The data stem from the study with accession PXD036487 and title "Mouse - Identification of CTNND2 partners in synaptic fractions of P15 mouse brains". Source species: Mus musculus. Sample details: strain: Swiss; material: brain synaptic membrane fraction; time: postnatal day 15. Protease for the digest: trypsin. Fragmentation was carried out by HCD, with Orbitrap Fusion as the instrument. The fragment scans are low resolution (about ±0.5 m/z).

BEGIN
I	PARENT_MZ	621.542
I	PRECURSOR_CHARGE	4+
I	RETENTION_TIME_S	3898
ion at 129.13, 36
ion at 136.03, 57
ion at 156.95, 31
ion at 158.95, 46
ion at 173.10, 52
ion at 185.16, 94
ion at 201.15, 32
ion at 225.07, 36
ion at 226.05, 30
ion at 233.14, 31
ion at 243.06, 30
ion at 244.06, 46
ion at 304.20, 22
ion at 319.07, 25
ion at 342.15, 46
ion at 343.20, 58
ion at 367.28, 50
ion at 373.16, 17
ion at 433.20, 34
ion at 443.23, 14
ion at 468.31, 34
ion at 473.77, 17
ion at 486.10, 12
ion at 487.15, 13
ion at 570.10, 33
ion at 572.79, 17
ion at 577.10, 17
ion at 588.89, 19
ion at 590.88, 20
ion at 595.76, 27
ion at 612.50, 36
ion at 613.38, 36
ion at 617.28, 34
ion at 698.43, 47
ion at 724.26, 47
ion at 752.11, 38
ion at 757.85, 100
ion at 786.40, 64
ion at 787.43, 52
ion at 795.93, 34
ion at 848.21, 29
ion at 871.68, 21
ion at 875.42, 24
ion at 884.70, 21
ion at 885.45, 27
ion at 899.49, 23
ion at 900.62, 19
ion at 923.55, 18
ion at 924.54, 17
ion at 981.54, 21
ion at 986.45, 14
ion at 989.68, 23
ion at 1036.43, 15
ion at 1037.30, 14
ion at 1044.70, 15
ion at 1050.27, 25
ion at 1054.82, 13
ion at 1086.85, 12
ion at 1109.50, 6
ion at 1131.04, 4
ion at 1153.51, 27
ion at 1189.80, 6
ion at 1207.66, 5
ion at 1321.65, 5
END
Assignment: VLTVLREYINECDSDYHEER 0.99
Monoisotopic mass: 2482.1435 Da
Matched intensity: 34%
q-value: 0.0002
Source protein: Ubiquitin carboxyl-terminal hydrolase 9X (Usp9x, P70398)
Organism: Mus musculus
Neutral mass: 2482.139 Da
Stretches of unproven order: V1-L2, L5-R6, E7-E11, E19-R20
Peak identities: [(136.03, "Y immonium"), (185.16, "a2"), (304.20, "y2"), (342.15, "b6(2+)"), (367.28, "y5(2+)"), (433.20, "y3"), (468.31, "y7(2+)"), (570.10, "y4"), (617.28, "parent-18(4+)"), (724.26, "y17(3+)"), (757.85, "y18(3+)"), (848.21, "y6"), (1036.43, "y16(2+)"), (1050.27, "y8"), (1153.51, "y9")]